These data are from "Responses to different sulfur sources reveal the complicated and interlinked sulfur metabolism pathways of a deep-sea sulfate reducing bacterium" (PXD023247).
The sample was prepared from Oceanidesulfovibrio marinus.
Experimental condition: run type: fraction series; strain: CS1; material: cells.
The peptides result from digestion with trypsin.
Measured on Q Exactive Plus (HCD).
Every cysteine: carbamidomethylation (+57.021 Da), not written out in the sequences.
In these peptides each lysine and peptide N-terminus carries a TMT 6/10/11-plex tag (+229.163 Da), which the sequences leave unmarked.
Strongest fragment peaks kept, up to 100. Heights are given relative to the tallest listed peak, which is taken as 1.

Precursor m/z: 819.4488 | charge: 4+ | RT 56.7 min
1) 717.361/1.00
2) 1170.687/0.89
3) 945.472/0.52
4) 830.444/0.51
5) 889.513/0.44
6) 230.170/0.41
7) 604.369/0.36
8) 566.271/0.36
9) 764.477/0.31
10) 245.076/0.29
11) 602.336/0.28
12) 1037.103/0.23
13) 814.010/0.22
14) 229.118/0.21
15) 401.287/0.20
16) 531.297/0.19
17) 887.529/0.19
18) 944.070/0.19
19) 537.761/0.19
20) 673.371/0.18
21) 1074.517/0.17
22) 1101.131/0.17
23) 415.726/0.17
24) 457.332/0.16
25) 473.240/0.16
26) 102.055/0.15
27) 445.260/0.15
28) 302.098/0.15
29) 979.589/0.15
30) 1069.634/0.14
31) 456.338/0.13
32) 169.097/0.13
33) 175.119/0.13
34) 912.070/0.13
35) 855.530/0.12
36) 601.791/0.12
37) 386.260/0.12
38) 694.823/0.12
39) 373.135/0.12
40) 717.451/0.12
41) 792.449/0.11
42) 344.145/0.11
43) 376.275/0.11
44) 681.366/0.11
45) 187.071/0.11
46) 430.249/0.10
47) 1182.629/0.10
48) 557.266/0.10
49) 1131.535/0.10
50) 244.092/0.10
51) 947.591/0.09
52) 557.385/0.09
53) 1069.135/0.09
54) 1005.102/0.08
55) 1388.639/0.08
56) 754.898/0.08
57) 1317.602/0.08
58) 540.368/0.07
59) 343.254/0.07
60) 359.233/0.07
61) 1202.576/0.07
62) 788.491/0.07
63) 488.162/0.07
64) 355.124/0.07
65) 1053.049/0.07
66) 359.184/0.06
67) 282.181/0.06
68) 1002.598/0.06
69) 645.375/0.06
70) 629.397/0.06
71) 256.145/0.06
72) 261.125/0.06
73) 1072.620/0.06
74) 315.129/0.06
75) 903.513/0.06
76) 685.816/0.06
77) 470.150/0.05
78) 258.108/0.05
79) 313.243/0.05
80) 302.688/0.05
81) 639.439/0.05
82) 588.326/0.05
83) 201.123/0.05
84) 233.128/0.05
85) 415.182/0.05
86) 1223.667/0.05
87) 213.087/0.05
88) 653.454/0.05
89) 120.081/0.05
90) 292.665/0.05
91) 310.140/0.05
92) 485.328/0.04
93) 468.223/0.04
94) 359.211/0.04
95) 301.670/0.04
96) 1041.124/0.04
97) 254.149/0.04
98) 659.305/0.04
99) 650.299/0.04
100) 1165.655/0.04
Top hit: EATADLDEGADALM(ox)VKPALPYLDILR
Estimated confidence: near certain
Modified residues: oxidation on M14
Monoisotopic mass: 3273.7572 Da
Bond coverage: 21 of 25
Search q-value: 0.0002
Source protein: Delta-aminolevulinic acid dehydratase (hemB, A0A6P1ZKU2)
Residues whose order the peaks leave open: P17-A18, P20-Y21, L22-D23
Identified fragments:
- 102.055: imm E
- 169.097: int. PA
- 175.119: y1
- 187.071: int. AD
- 201.123: int. DL-CO
- 229.118: int. DL
- 230.170: whole tag
- 244.092: int. GAD
- 245.076: int. DE
- 258.108: int. EGA
- 261.125: int. LM(ox)
- 282.181: int. PAL
- 302.098: int. DEG
- 315.129: int. GADA
- 344.145: int. DLD
- 359.211: b1
- 373.135: int. DEGA
- 401.287: y3
- 415.182: int. ADLD
- 430.249: b2
- 445.260: y7++
- 457.332: int. VK
- 531.297: b3
- 602.336: b4
- 604.369: int. M(ox)VK
- 629.397: y5
- 639.439: int. KPAL
- 717.361: b5
- 717.451: int. LM(ox)VK
- 764.477: y11++
- 814.010: y12++
- 830.444: b6
- 855.530: y13-CH4SO++
- 887.529: y13++
- 889.513: y7
- 912.070: y14-CH4SO++
- 944.070: y14++
- 945.472: b7
- 947.591: y15-CH4SO++
- 979.589: y15++
- 1002.598: y8
- 1005.102: y16-CH4SO++
- 1037.103: y16++
- 1053.049: b16++
- 1069.135: y18-CH4SO++
- 1069.634: y18-CH4SO++ isotope
- 1072.620: y17++
- 1074.517: b8
- 1101.131: y18++
- 1131.535: b9
- 1165.655: y19++
- 1170.687: y10
- 1202.576: b10
- 1317.602: b11
- 1388.639: b12